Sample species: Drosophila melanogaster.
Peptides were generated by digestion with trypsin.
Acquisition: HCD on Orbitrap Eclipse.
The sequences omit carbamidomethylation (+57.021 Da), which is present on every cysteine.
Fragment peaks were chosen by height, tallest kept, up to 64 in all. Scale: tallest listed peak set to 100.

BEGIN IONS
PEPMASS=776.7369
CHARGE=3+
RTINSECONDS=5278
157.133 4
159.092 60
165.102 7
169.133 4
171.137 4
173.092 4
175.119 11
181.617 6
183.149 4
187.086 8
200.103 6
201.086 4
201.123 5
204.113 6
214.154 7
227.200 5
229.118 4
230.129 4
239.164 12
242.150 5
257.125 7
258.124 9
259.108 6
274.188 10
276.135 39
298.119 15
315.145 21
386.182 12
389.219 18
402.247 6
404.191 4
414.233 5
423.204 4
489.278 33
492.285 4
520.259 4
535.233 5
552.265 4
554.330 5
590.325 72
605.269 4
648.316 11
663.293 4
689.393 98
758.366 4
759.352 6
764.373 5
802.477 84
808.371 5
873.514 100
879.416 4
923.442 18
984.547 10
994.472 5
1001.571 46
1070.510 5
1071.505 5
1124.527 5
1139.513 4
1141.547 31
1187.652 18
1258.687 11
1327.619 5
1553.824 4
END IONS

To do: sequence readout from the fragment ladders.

The uncharged mass of the precursor at m/z 776.7369 (3+) is 2327.189 Da.

y ions read from the C-terminal end; the starting point is water plus a proton (19.018):
y1 175.119: +156.101 = R
y2 274.188: +99.069 = V
y3 402.247: +128.059 = Q
y4 489.278: +87.031 = S
y5 590.325: +101.047 = T
y6 689.393: +99.068 = V
y7 802.477: +113.084 = L/I
y8 873.514: +71.037 = A
y9 1001.571: +128.057 = Q
y10 1187.652: +186.081 = W
y11 1258.687: +71.035 = A
Whole peptide (MH+) minus the last y ion: 1069.51 = unidentified residues

With a proton (1.007) as the starting point, the b ladder from the N-terminus reads:
b2 276.135: +275.128 = a gap consistent with F + Q, or K + M(+15.99)
b3 389.219: +113.084 = L/I
b4 520.259: +131.040 = M
b5 648.316: +128.057 = Q
b7 923.442: +275.126 = a gap consistent with F + Q, or K + M(+15.99)
b8 1070.510: +147.068 = F
b9 1141.547: +71.037 = A
b10 1327.619: +186.072 = W

Putting the steps together: {275.128}LMQ{275.126}FAWQALVTSQVR. This is not a full sequence. L stands for leucine or isoleucine, which have the same mass.

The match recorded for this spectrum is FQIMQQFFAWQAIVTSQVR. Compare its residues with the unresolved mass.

275.128: FQ, 275.127 by calculation
275.126: QF, 275.127 by calculation
Whole peptide: calculated 2327.188 Da, measured 2327.189.

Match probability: 99%
Annotation: imm(W) (159.092), y1 (175.119), internal QA (200.103), internal VT (201.123), internal QI-CO (214.154), internal QI (242.150), internal QQ (257.125), b2-H2O (258.124), b2-NH3 (259.108), y2 (274.188), b2 (276.135), internal WQ (315.145), internal AWQ (386.182), b3 (389.219), y3 (402.247), internal QQF (404.191), internal QFF (423.204), y4 (489.278), y9-H2O^2 (492.285), b4 (520.259), internal MQQF (535.233), y5 (590.325), b5 (648.316), y6 (689.393), b6-H2O (758.366), b6-NH3 (759.352), y7 (802.477), y8 (873.514), b7 (923.442), y9-NH3 (984.547), y9 (1001.571), b8 (1070.510), b8 iso1 (1071.505), b9-NH3 (1124.527), b9 (1141.547), y10 (1187.652), y11 (1258.687), b10 (1327.619)